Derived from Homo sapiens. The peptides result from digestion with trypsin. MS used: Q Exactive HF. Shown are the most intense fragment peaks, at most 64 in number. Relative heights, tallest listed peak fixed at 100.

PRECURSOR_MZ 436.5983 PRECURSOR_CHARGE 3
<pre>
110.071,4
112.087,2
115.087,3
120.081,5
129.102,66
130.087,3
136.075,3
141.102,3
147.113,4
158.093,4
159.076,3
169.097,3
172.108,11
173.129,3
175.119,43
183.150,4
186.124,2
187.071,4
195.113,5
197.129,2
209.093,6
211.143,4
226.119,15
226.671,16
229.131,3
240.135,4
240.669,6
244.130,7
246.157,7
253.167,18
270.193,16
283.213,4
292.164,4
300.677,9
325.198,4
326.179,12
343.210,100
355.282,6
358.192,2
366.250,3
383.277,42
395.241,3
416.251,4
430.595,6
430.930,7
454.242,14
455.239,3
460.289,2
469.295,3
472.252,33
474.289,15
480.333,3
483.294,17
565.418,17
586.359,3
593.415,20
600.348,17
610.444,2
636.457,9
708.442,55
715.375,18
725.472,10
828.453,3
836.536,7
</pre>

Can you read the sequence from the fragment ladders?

Charge 3+ and m/z 436.5983 put the neutral mass of the precursor at 1306.773 Da.

y series, C-terminal end first, starting from the mass of water plus a proton (19.018):
y1 175.119: +156.101 = R
y2 246.157: +71.038 = A
y3 343.210: +97.053 = P
y4 472.252: +129.042 = E
y5 600.348: +128.096 = K
y6 715.375: +115.027 = D
y7 828.453: +113.078 = L/I
How far from the last y ion to MH+? 479.33 = residues not identified by this step

The b series is read from the N-terminus and starts from a proton (1.007):
b2 270.193: +269.186 = a gap (could be L/I + R, in either order)
b3 383.277: +113.084 = L/I
b4 480.333: +97.056 = P
b5 593.415: +113.082 = L/I
b6 708.442: +115.027 = D
b7 836.536: +128.094 = K

Sequence with mass gaps: (269.186 Da)LPLDKEPAR. L is written for L/I.

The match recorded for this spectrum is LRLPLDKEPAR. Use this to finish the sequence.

- LR: calculated 269.185, observed 269.186
Calculated mass 1306.772 Da; observed 1306.773 Da.

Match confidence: 99%
Peak assignments: 175.119 y(1) | 246.157 y(2) | 343.210 y(3) | 172.108 y(3)^2 | 472.252 y(4) | 600.348 y(5) | 300.677 y(5)^2 | 715.375 y(6) | 358.192 y(6)^2 | 828.453 y(7) | 270.193 b(2) | 383.277 b(3) | 480.333 b(4) | 240.669 b(4)^2 | 593.415 b(5) | 708.442 b(6) | 836.536 b(7) | 483.294 b(8)^2 | 158.093 y(1)-17 | 229.131 y(2)-17 | 325.198 y(3)-18 | 326.179 y(3)-17 | 454.242 y(4)-18 | 292.164 y(5)-17^2 | 253.167 b(2)-17 | 366.250 b(3)-17 | 474.289 b(8)-18^2 | 355.282 a(3) | 565.418 a(5) | 430.595 p-18^3 | 141.102 PA-28 internal | 169.097 PA internal | 183.150 LP-28 internal | 211.143 LP internal | 244.130 DK internal | 112.087 immonium R-17 | 430.930 p-18^3 isotope